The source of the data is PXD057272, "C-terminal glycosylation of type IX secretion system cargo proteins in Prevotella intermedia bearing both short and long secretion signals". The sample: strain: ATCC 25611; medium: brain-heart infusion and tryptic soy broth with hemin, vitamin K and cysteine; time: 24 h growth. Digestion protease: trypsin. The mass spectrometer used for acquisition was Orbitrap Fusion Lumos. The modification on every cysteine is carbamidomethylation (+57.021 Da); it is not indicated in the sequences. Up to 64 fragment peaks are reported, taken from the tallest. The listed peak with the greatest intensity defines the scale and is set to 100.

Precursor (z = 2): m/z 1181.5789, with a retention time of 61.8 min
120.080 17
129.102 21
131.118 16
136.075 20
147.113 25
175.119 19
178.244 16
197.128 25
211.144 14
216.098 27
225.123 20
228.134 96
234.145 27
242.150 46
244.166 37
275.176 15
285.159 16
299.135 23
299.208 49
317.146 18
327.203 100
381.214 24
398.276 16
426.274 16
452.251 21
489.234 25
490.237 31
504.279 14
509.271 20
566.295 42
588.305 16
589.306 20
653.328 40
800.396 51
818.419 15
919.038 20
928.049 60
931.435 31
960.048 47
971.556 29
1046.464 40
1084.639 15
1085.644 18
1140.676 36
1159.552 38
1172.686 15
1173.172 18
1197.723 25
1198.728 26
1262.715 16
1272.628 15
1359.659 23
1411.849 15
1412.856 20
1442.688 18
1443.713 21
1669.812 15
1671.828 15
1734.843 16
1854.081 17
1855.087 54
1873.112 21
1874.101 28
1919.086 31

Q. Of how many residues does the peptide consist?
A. Peptide length = 23 residues.

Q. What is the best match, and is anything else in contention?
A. LQSQTAGGLM[Oxidation]SLLDMFSGGAFSK
Reliability: 0.99

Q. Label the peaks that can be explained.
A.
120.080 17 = imm. F
129.102 21 = y1-H2O+
131.118 16 = unassigned
136.075 20 = unassigned
147.113 25 = y1+
175.119 19 = unassigned
178.244 16 = unassigned
197.128 25 = unassigned
211.144 14 = unassigned
216.098 27 = unassigned
225.123 20 = b2-NH3+
228.134 96 = GGL internal
234.145 27 = y2+
242.150 46 = b2+
244.166 37 = unassigned
275.176 15 = unassigned
285.159 16 = unassigned
299.135 23 = SQT-H2O internal
299.208 49 = unassigned
317.146 18 = SQT internal
327.203 100 = unassigned
381.214 24 = y3+
398.276 16 = unassigned
426.274 16 = unassigned
452.251 21 = y4+
489.234 25 = unassigned
490.237 31 = unassigned
504.279 14 = unassigned
509.271 20 = y5+
566.295 42 = y6+
588.305 16 = unassigned
589.306 20 = unassigned
653.328 40 = y7+
800.396 51 = y8+
818.419 15 = unassigned
919.038 20 = unassigned
928.049 60 = unassigned
931.435 31 = y9+
960.048 47 = unassigned
971.556 29 = unassigned
1046.464 40 = y10+
1084.639 15 = unassigned
1085.644 18 = unassigned
1140.676 36 = unassigned
1159.552 38 = y11+
1172.686 15 = unassigned
1173.172 18 = unassigned
1197.723 25 = unassigned
1198.728 26 = unassigned
1262.715 16 = unassigned
1272.628 15 = y12+
1359.659 23 = y13+
1411.849 15 = unassigned
1412.856 20 = unassigned
1442.688 18 = unassigned
1443.713 21 = unassigned
1669.812 15 = unassigned
1671.828 15 = unassigned
1734.843 16 = unassigned
1854.081 17 = unassigned
1855.087 54 = unassigned
1873.112 21 = unassigned
1874.101 28 = unassigned
1919.086 31 = unassigned

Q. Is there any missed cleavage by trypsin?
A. The peptide contains none.